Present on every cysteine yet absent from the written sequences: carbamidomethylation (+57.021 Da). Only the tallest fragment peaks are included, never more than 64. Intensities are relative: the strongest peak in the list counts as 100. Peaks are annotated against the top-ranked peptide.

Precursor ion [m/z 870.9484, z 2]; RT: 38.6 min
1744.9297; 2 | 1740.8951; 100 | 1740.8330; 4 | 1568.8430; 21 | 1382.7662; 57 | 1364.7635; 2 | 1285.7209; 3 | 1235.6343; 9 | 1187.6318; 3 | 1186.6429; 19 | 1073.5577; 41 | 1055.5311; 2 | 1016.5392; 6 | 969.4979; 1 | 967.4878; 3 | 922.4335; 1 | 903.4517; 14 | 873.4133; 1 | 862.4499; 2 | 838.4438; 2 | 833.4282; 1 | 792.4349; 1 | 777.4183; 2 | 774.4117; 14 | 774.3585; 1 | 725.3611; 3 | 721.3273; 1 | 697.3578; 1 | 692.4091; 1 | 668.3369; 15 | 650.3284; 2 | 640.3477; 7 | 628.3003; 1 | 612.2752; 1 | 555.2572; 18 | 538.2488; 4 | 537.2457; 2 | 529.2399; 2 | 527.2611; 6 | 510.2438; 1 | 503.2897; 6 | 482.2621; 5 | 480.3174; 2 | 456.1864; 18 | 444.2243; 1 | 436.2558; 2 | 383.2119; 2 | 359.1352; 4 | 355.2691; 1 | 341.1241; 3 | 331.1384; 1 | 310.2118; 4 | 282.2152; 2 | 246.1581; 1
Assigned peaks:
503.2897 y(4)
774.4117 y(7) +GVD
903.4517 y(8) +E
1016.5392 y(9) +L
1073.5577 y(10) +G
1186.6429 y(11) +I
1285.7209 y(12) +V
1382.7662 y(13) +P
1568.8430 y(14) +W
359.1352 b(3) +GDW
456.1864 b(4) +P
555.2572 b(5) +V
668.3369 b(6) +I
725.3611 b(7) +G
838.4438 b(8) +L
967.4878 b(9) +E
1364.7635 y(13)-H2O
833.4282 y(15)-H2O++
341.1241 b(3)-H2O
537.2457 b(5)-H2O
650.3284 b(6)-H2O
331.1384 a(3)
527.2611 a(5)
640.3477 a(6)
1740.8951 parent
310.2118 int(PVI)
480.3174 int(PVIGL)
Candidate peptides:
- GDWPVIGLEGVDEARK - near certain
Mods: none; Precursor error: -1.1 ppm; Bond coverage: 9 of 15; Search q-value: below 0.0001; Precursor neutral mass: 1739.882 Da; Stretches of unproven order: G1-D2, G10-D12, E13-K16

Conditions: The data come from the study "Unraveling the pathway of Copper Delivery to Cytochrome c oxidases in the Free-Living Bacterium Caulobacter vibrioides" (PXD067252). The sample comes from Caulobacter vibrioides NA1000. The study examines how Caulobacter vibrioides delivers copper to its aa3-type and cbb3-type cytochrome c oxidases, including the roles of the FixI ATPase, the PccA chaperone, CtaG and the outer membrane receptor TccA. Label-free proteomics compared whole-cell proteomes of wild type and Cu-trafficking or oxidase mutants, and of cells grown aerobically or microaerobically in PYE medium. The sample: strain: NA1000; material: whole cells. Proteolysis was carried out with trypsin. Data were collected on timsTOF Pro.